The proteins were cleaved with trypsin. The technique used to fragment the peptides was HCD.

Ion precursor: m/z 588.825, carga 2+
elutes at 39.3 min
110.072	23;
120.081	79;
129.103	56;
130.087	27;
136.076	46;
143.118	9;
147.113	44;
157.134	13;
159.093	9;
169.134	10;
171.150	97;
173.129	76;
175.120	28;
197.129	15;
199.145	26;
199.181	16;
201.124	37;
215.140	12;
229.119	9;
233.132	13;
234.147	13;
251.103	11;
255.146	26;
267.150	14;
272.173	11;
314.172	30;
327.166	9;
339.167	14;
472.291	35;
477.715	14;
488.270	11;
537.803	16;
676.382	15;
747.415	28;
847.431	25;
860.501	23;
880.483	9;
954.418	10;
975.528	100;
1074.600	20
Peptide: SITLASLM(ox)APR as its M+1 isotope
Match confidence: 45%
Also possible: SLSTELASLQK [15%]; anything else [40%]
More than one peptide fits the precursor and some of the fragments.
Neutral mass: 1175.635 Da (M+1 peak)
Labelled peaks (top candidate):
110.072	23 <unknown>;
120.081	79 <unknown>;
129.103	56 <unknown>;
130.087	27 <unknown>;
136.076	46 <unknown>;
143.118	9 <unknown>;
147.113	44 <unknown>;
157.134	13 <unknown>;
159.093	9 <unknown>;
169.134	10 <unknown>;
171.150	97 <unknown>;
173.129	76 <a2>;
175.120	28 <y1>;
197.129	15 <unknown>;
199.145	26 <unknown>;
199.181	16 <unknown>;
201.124	37 <b2>;
215.140	12 <unknown>;
229.119	9 <unknown>;
233.132	13 <unknown>;
234.147	13 <unknown>;
251.103	11 <unknown>;
255.146	26 <y2-NH3>;
267.150	14 <unknown>;
272.173	11 <y2>;
314.172	30 <unknown>;
327.166	9 <unknown>;
339.167	14 <unknown>;
472.291	35 <unknown>;
477.715	14 <unknown>;
488.270	11 <y9++>;
537.803	16 <unknown>;
676.382	15 <unknown>;
747.415	28 <unknown>;
847.431	25 <unknown>;
860.501	23 <unknown>;
880.483	9 <unknown>;
954.418	10 <unknown>;
975.528	100 <y9>;
1074.600	20 <unknown>